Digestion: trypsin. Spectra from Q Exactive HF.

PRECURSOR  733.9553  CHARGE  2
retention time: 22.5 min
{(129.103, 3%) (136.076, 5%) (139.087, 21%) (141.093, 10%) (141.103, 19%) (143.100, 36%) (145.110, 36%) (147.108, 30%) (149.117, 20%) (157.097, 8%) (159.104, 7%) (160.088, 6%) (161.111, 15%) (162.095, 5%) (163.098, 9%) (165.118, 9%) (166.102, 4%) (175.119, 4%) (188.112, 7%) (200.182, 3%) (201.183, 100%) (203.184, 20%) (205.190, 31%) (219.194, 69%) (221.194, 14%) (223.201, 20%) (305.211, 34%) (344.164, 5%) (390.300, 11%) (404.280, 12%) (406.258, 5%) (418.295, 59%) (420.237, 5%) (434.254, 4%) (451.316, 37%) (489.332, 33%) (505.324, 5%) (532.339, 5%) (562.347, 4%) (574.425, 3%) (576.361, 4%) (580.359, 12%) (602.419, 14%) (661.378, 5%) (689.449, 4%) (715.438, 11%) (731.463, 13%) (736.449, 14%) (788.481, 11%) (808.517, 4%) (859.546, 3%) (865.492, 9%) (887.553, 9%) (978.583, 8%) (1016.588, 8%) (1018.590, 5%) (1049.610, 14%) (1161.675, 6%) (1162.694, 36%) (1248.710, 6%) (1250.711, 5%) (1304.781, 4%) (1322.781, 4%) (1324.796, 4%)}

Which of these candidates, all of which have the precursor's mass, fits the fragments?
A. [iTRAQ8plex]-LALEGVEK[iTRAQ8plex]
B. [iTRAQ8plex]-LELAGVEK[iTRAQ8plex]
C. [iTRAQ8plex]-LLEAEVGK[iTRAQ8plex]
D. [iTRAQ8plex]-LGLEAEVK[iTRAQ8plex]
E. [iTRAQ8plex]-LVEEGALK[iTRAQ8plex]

A fits best. Number of matched b and y ions: 13 for A, 9 for B, 6 for C, 5 for D and 4 for E.

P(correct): 99%
Identified fragments: 451.316 [y1], 580.359 [y2], 736.449 [y4], 865.492 [y5], 978.583 [y6], 1049.610 [y7], 418.295 [b1], 489.332 [b2], 602.419 [b3], 731.463 [b4], 788.481 [b5], 887.553 [b6], 1016.588 [b7], 562.347 [y2-18], 390.300 [a1], 574.425 [a3], 305.211 [intact tag]